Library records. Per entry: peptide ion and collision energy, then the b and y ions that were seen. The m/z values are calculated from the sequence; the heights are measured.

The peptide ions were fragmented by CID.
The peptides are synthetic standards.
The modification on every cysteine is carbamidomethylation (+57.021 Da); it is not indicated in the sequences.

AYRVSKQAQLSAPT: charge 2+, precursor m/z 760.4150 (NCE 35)
217.118=6 (y2)
235.108=1 (b2)
288.155=4 (y3)
375.187=1 (y4)
391.209=16 (b3)
417.235=2 (b7^2+)
452.754=3 (b8^2+)
472.264=1 (y9^2+)
488.271=6 (y5)
490.277=11 (b4)
515.780=1 (y10^2+)
516.783=8 (b9^2+)
565.314=8 (y11^2+)
573.325=12 (b10^2+)
577.309=21 (b5)
616.841=9 (b11^2+)
643.365=69 (y12^2+)
652.359=100 (b12^2+)
687.367=4 (y7)
700.886=17 (b13^2+)
705.404=19 (b6)
815.426=8 (y8)
833.463=14 (b7)
904.500=18 (b8)
943.521=3 (y9)
1030.553=3 (y10)
1032.558=20 (b9)
1129.621=3 (y11)
1145.643=18 (b10)
1232.675=11 (b11)
1285.722=2 (y12)
1303.712=67 (b12)
1400.765=1 (b13)
1448.786=1 (y13)

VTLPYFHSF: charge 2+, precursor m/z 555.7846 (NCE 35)
166.086=4 (y1)
201.123=7 (b2)
253.118=16 (y2)
269.126=1 (y4^2+)
314.207=2 (b3)
350.658=1 (y5^2+)
390.177=5 (y3)
399.184=10 (y6^2+)
411.260=1 (b4)
455.727=48 (y7^2+)
473.245=4 (b8^2+)
506.250=1 (y8^2+)
537.246=20 (y4)
574.324=1 (b5)
700.309=3 (y5)
721.392=1 (b6)
797.362=100 (y6)
858.451=4 (b7)
910.446=24 (y7)
945.483=3 (b8)
1011.493=2 (y8)

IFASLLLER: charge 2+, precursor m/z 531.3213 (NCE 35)
175.119=5 (y1)
261.160=33 (b2)
304.162=12 (y2)
322.211=1 (y5^2+)
332.197=10 (b3)
365.727=1 (y6^2+)
401.245=5 (y7^2+)
417.246=23 (y3)
419.229=6 (b4)
474.779=2 (y8^2+)
532.313=1 (b5)
643.414=12 (y5)
645.397=12 (b6)
730.446=28 (y6)
758.481=6 (b7)
801.483=100 (y7)
887.524=3 (b8)
948.551=7 (y8)

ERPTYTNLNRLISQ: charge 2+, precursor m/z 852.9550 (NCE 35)
286.151=6 (b2)
347.193=1 (y3)
383.204=1 (b3)
422.256=1 (y7^2+)
460.277=1 (y4)
479.277=1 (y8^2+)
484.251=1 (b4)
488.248=1 (b8^2+)
545.270=1 (b9^2+)
611.333=1 (y10^2+)
616.378=2 (y5)
623.320=8 (b10^2+)
647.315=2 (b5)
679.862=2 (b11^2+)
710.383=1 (y12^2+)
730.421=4 (y6)
736.404=7 (b12^2+)
748.362=2 (b6)
779.920=28 (b13^2+)
788.434=100 (y13^2+)
862.405=2 (b7)
957.548=5 (y8)
975.489=3 (b8)
1058.595=6 (y9)
1089.532=3 (b9)
1221.659=4 (y10)
1245.633=1 (b10)
1322.706=1 (y11)
1358.718=1 (b11)
1419.759=35 (y12)
1471.802=1 (b12)
1558.834=1 (b13)

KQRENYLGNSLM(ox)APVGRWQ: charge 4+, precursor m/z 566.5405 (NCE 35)
181.440=1 (b4^3+)
207.135=1 (b3^2+)
219.454=2 (b5^3+)
245.132=1 (y3^2+)
257.161=1 (b2)
271.656=1 (b4^2+)
273.808=1 (b6^3+)
311.503=1 (b7^3+)
323.177=1 (y5^2+)
333.156=1 (y2)
368.525=1 (b9^3+)
371.703=42 (y6^2+)
397.535=3 (b10^3+)
407.222=20 (y7^2+)
410.209=1 (b6^2+)
466.751=1 (b7^2+)
484.242=100 (b12^3+)
489.257=2 (y3)
495.262=1 (b8^2+)
537.282=1 (y9^2+)
542.305=2 (b4)
546.278=19 (y4)
552.283=4 (b9^2+)
573.294=3 (b15^3+)
580.798=1 (y10^2+)
592.302=2 (b16^3+)
595.799=15 (b10^2+)
644.335=8 (b17^3+)
645.347=9 (y5)
652.341=45 (b11^2+)
656.347=1 (b5)
666.330=1 (y12^2+)
669.667=2 (y17^3+)
706.362=7 (b18^3+)
712.353=3 (y18^3+)
725.859=65 (b12^2+)
742.399=56 (y6)
761.378=80 (b13^2+)
804.404=1 (y14^2+)
813.437=15 (y7)
819.411=1 (b6)
859.438=1 (b15^2+)
861.425=1 (y15^2+)
932.495=1 (b7)
960.472=7 (y8)
989.516=1 (b8)
1059.039=1 (b18^2+)
1073.556=1 (y9)
1103.559=1 (b9)
1160.588=1 (y10)
1303.675=1 (b11)